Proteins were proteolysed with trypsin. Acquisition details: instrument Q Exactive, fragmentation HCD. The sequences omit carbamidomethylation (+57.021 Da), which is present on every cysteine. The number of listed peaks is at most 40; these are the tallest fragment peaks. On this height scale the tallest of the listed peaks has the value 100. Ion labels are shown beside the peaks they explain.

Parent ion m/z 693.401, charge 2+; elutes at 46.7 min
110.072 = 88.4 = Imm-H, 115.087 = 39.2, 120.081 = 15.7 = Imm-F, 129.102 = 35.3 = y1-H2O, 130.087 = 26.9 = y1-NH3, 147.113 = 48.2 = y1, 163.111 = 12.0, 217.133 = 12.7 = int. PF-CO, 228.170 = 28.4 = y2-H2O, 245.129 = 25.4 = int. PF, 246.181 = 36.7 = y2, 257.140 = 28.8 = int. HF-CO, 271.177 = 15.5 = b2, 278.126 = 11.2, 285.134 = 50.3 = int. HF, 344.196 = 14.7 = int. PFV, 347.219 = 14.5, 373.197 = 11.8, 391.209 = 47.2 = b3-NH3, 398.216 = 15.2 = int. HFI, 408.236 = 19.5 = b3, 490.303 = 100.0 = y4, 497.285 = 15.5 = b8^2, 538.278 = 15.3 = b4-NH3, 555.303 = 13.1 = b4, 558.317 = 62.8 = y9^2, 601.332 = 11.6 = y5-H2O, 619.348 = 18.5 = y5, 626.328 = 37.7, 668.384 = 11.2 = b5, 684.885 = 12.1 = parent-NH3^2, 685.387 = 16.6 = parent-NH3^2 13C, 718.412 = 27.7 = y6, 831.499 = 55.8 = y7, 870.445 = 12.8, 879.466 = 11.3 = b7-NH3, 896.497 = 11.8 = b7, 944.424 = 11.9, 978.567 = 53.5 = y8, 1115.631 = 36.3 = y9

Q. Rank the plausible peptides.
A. LR[+0.9840]HFIVEPFVK
Confidence in the match: highly likely

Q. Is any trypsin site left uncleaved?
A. There are none.

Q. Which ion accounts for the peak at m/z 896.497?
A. The ion observed at m/z 896.497 is b7. It represents the first 7 residues (LRHFIVE), charge 1+.

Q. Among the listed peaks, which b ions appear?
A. b2, b3, b4, b5, b7 and b8.

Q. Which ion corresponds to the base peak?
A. The ion y4 gives the peak at m/z 490.303; it corresponds to the last 4 residues (PFVK), charge 1+.